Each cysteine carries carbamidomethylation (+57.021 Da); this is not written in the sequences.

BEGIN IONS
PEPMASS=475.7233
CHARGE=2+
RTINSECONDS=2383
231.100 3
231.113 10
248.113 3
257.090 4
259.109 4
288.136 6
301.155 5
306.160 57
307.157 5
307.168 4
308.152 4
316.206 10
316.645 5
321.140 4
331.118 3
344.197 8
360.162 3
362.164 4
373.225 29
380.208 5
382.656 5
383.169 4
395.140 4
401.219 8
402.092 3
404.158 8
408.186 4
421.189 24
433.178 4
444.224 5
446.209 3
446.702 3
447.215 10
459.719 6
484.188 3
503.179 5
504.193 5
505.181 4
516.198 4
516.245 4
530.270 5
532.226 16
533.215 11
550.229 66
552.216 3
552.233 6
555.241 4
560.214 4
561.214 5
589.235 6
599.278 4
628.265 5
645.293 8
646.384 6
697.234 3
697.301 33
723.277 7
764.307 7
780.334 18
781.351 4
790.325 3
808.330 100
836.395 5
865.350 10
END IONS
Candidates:
#1 GLT(-18.01)FEDMR (highly likely)
Modified residues: dehydration on T3 | Theoretical neutral mass: 949.4328 Da | Cleavages seen: 6 of 7 | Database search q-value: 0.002 | Order not fixed by the main ion series: M7-R8
Ions assigned: 306.160 is y2, 421.189 is y3, 550.229 is y4, 697.301 is y5, 780.334 is y6, 447.215 is y7^2, 401.219 is b4, 530.270 is b5, 645.293 is b6, 404.158 is y3-NH3, 532.226 is y4-H2O, 373.225 is a4, 231.113 is int. T(-18.01)F, 344.197 is int. LT(-18.01)F

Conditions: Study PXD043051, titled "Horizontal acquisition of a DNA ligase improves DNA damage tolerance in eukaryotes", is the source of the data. Species of origin: Adineta vaga. Conditions of this sample: material: whole animal soluble protein extract. Protein digestion was performed with trypsin. The mass spectrometer used for acquisition was timsTOF Pro.